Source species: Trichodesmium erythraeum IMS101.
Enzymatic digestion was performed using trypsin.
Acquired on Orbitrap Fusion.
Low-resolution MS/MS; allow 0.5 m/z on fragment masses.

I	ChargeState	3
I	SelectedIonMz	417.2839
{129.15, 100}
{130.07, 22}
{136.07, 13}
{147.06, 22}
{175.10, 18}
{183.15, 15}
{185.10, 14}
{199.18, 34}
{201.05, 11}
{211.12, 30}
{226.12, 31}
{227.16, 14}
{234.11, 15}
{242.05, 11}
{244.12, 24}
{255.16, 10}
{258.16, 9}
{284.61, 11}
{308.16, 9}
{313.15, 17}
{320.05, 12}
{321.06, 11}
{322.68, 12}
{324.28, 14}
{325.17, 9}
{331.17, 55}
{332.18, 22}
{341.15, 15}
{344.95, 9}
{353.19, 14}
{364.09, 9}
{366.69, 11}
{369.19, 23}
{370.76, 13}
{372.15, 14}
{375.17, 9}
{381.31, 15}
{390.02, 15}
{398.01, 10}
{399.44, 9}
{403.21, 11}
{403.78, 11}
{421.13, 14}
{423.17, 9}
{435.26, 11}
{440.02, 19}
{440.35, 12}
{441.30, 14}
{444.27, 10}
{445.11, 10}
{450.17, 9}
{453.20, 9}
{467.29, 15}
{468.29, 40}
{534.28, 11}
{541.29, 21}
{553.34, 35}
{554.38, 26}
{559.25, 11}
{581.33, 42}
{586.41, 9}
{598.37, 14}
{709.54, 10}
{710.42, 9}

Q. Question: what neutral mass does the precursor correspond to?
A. (m/z − 1.00728) × 3 = 1248.830 Da.

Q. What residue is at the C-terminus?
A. Lysine, K.

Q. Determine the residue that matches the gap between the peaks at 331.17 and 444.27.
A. Peak-to-peak difference 113.10; matches leucine or isoleucine (L/I), residue mass 113.08.

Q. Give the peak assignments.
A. 147.06 [y1], 234.11 [y2], 331.17 [y3], 444.27 [y4], 541.29 [y5], 441.30 [y8(2+)], 369.19 [b3], 185.10 [b3(2+)], 468.29 [b4], 581.33 [b5], 709.54 [b6], 403.78 [b7(2+)], 313.15 [y3-18], 129.15 [a1 or y1-18]

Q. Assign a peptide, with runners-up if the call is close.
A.
* RLVVIKPLPSK: firm, 99%